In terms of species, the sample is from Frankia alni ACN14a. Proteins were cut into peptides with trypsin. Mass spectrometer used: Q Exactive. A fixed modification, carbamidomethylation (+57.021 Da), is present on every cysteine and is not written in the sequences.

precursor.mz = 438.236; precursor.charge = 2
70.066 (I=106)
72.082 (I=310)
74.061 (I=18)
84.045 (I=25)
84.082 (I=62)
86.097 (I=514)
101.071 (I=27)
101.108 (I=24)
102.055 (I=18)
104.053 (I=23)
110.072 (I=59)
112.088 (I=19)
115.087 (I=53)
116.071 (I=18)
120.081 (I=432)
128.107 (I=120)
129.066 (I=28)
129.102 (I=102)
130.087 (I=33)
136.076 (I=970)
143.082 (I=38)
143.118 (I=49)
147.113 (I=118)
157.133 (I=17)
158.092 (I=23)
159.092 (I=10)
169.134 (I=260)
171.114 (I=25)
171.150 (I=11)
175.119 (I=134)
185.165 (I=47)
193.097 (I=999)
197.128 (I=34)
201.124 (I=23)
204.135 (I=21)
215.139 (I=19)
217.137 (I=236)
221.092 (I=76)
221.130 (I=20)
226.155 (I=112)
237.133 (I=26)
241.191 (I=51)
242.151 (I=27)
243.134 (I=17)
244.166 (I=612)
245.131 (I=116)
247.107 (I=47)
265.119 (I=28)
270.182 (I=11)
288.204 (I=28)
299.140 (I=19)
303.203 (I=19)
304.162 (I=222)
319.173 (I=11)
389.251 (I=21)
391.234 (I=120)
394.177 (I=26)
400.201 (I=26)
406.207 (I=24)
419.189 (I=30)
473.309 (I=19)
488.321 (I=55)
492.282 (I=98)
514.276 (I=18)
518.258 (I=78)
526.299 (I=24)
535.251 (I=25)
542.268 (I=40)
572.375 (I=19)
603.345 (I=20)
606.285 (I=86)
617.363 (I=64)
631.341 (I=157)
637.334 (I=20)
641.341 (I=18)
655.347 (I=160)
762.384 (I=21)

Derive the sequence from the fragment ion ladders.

Neutral precursor mass: 874.457 Da, from m/z 438.236 at charge 2+.

For the y series, read from the C-terminus and start from water plus a proton (19.018):
y1 175.119: +156.101 = R
y2 304.162: +129.043 = E
y3 419.189: +115.027 = D
y4 518.258: +99.069 = V
y5 631.341: +113.083 = L/I
y6 762.384: +131.043 = M
Remainder from the last y ion to MH+: 113.08 = L/I

This spectrum was matched to LMIVDER, which has a computed mass of 874.458 Da. These steps cannot tell L from I.

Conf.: 0.99
Ions assigned:
ion	m/z
y1	175.119
y2	304.162
y3	419.189
y4	518.258
y5	631.341
y6	762.384
b2	245.131
y1-NH3	158.092
a2	217.137
V immonium	72.082
E-H2O immonium	84.045
L/I immonium	86.097
E immonium	102.055
M immonium	104.053
R-NH3 immonium	112.088